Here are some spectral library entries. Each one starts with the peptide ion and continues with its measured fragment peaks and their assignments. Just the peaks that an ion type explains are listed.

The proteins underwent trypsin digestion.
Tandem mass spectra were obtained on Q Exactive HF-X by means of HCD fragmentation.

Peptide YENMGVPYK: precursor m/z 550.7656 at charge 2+
102.057 48 <imm(E)>
129.104 373 <y1-H2O+>
130.088 110 <y1-NH3+>
136.078 1000 <imm(Y)>
147.115 274 <y1+>
233.131 101 <int. PY-CO>
246.094 57 <int. NM>
261.126 104 <int. PY>
265.122 533 <a2+>
293.117 225 <b2+>
303.116 80 <int. NMG>
310.180 83 <y2+>
407.164 102 <b3+>
407.234 825 <y3+>
563.327 126 <y5+>
694.370 71 <y6+>
808.412 243 <y7+>
920.428 39 <y8-NH3+>
937.459 103 <y8+>
Confidence in the match: 0.99

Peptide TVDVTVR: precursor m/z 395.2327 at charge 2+
173.131 1000 <a2+>
175.121 95 <y1+>
187.111 28 <int. VD-CO>
201.126 210 <b2+>
215.106 22 <int. VD>
257.164 20 <y2-NH3+>
298.143 25 <b3-H2O+>
316.155 57 <b3+>
358.213 27 <y3-NH3+>
375.240 79 <y3+>
474.310 164 <y4+>
589.338 901 <y5+>
688.409 44 <y6+>
Confidence in the match: 0.99

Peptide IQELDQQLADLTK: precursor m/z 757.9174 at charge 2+
101.073 99 <imm(Q)>
129.104 149 <y1-H2O+>
147.115 199 <y1+>
225.126 359 <b2-NH3+>
242.153 1000 <b2+>
244.096 97 <int. DQ>
248.164 245 <y2+>
258.112 161 <int. QE>
361.250 164 <y3+>
371.197 605 <b3+>
476.278 228 <y4+>
484.288 88 <b4+>
547.316 280 <y5+>
660.400 223 <y6+>
692.371 230 <y12-H2O++>
709.362 176 <b6-H2O+>
788.462 110 <y7+>
837.425 158 <b7-H2O+>
899.498 127 <y8-NH3+>
916.523 143 <y8+>
950.503 164 <b8-H2O+>
1031.550 436 <y9+>
1144.635 335 <y10+>
1255.671 92 <y11-H2O+>
1273.680 601 <y11+>
Confidence in the match: 0.99

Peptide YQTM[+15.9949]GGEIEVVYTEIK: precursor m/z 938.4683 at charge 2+
129.104 108 <y1-H2O+>
136.078 1000 <imm(Y)>
147.115 180 <y1+>
249.094 219 <int. TM[+15.9949]>
260.200 214 <y2+>
275.107 207 <b2-NH3+>
292.133 735 <b2+>
375.172 97 <b3-H2O+>
376.154 79 <b3-NH3+>
389.245 101 <y3+>
393.182 234 <b3+>
490.294 276 <y4+>
522.207 81 <b4-H2O+>
653.359 500 <y5+>
752.429 384 <y6+>
792.905 184 <y14++>
847.923 85 <y15-H2O++>
851.502 200 <y7+>
906.469 115 <parent-CH4SO++>
929.466 148 <parent-H2O++>
980.544 383 <y8+>
1093.627 316 <y9+>
1222.679 99 <y10+>
1279.692 191 <y11+>
1336.717 544 <y12+>
1419.760 101 <y13-CH4SO+>
1483.752 190 <y13+>
1520.802 165 <y14-CH4SO+>
1584.797 269 <y14+>
Confidence in the match: 0.99

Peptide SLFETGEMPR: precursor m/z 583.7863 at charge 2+
120.083 747 <imm(F)>
173.131 1000 <a2+>
175.121 50 <y1+>
201.126 445 <b2+>
233.168 40 <int. LF-CO>
249.126 244 <int. FE-CO>
255.148 77 <y2-NH3+>
261.163 26 <int. LF>
272.175 143 <y2+>
277.122 277 <int. FE>
330.185 24 <b3-H2O+>
348.195 104 <b3+>
360.159 22 <int. FET-H2O>
378.170 48 <int. FET>
403.218 157 <y3+>
474.721 117 <y8-H2O++>
532.262 58 <y4+>
589.284 385 <y5+>
672.324 31 <y6-H2O+>
690.332 801 <y6+>
801.366 98 <y7-H2O+>
819.377 519 <y7+>
948.435 46 <y8-H2O+>
966.447 625 <y8+>
Confidence in the match: 0.99